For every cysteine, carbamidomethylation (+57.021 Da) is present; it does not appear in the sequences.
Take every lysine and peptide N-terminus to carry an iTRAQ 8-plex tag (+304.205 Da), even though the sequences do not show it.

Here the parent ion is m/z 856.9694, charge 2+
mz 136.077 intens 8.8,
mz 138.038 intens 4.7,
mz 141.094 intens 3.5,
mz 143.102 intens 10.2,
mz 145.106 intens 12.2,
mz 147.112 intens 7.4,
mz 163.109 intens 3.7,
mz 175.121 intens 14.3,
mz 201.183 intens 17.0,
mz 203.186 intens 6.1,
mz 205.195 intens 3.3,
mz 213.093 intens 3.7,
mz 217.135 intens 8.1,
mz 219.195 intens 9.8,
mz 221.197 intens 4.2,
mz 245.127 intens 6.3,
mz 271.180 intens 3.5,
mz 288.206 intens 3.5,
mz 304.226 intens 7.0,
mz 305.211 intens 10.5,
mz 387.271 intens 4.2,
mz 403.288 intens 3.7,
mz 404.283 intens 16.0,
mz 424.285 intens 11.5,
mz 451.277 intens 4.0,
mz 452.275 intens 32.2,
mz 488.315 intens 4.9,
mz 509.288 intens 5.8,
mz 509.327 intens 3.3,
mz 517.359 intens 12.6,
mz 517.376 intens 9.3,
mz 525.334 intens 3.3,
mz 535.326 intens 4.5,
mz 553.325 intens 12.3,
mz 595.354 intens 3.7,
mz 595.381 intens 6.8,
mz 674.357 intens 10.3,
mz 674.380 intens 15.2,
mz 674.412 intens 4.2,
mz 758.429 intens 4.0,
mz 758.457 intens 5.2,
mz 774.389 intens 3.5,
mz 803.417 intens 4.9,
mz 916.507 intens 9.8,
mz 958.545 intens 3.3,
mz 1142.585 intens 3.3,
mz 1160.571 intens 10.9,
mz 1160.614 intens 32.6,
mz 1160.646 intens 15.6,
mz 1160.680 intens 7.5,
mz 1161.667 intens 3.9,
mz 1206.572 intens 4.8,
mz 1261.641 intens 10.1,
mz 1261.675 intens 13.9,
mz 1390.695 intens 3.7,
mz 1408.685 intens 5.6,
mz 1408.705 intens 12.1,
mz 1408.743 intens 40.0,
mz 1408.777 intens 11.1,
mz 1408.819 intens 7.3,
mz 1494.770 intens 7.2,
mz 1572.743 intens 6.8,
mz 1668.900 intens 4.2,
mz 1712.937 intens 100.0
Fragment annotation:
175.121 → y1
288.206 → y2
387.271 → y3
488.315 → y4
674.380 → y6
803.417 → y7
916.507 → y8
1160.646 → y10
1261.675 → y11
452.275 → b1
553.325 → b2
271.180 → y2-NH3
535.326 → b2-H2O
424.285 → a1
525.334 → a2
1712.937 → parent
305.211 → cleaved tag
Candidate: FTPFIEGETVIR
Match confidence: very strong, 99%
Alternatives: nothing close
Modifications: only the fixed ones; Elemental formula: C73[13C]7H125N18[15N]O22

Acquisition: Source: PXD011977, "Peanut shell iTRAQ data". Sample: Arachis hypogaea. Digest: trypsin. Measurements were performed with TripleTOF 5600 as the instrument.